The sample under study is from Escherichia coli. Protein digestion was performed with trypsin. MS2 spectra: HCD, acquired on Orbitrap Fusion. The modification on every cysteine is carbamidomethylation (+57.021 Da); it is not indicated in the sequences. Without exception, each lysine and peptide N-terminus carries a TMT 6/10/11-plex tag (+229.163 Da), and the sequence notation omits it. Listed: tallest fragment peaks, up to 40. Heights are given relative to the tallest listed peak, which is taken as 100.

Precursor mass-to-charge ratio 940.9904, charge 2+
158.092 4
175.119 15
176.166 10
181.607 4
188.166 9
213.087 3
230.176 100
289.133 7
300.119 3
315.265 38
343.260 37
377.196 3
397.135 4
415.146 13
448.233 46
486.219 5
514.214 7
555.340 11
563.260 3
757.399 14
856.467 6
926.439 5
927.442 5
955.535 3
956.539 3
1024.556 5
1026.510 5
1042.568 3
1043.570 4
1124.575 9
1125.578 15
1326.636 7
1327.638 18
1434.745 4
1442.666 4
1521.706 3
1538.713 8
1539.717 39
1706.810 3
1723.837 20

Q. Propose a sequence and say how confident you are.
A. LPDSDVVSIYDAAMR [99%]

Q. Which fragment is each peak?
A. 158.092 [y1-NH3] | 175.119 [y1] | 213.087 [PD internal] | 289.133 [y2-NH3] | 300.119 [PDS internal] | 377.196 [y3] | 415.146 [PDSD internal] | 448.233 [y4] | 514.214 [PDSDV internal] | 563.260 [y5] | 757.399 [b5] | 856.467 [b6] | 926.439 [y8] | 927.442 [y8 M+1] | 955.535 [b7] | 956.539 [b7 M+1] | 1024.556 [b8-H2O] | 1042.568 [b8] | 1124.575 [y10] | 1326.636 [y12] | 1538.713 [y14]

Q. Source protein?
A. Aconitate hydratase A (acnA, P25516), residues 742 to 756.